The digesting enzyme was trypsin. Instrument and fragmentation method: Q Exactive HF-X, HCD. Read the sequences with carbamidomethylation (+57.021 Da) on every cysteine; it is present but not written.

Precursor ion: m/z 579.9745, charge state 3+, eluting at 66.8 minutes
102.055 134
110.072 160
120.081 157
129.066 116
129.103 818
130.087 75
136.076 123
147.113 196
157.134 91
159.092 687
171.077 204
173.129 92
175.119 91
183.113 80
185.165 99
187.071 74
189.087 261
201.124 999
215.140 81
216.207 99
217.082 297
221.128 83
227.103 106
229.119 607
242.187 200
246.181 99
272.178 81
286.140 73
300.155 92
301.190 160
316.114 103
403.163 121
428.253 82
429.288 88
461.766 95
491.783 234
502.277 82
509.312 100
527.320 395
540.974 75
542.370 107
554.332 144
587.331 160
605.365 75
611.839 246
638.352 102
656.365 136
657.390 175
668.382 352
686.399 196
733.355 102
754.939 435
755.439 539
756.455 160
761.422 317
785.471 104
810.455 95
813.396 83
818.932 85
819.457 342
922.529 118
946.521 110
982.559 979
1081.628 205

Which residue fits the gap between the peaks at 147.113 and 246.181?
The peaks are 99.068 apart, matching valine (V) with residue mass 99.068.

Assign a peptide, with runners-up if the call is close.
TDWLDGKHVVFGHVK, probability 0.99

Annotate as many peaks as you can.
{"110.072": "Imm-H", "120.081": "Imm-F", "129.103": "y1-H2O", "130.087": "y1-NH3", "147.113": "y1", "159.092": "Imm-W", "189.087": "a2", "217.082": "b2", "246.181": "y2", "403.163": "b3", "461.766": "y8++", "587.331": "y5", "611.839": "y11++", "668.382": "y12++", "686.399": "y6", "761.422": "y13++", "785.471": "y7", "818.932": "y14++", "922.529": "y8"}
Likely also present: VEGEIKVPEVDIKGPK/3 at m/z 579.67, with b2 229.119, b3 286.140, y3 301.190, y5 542.370, b6 656.365, y6 657.390, y9 982.559, y10 1081.628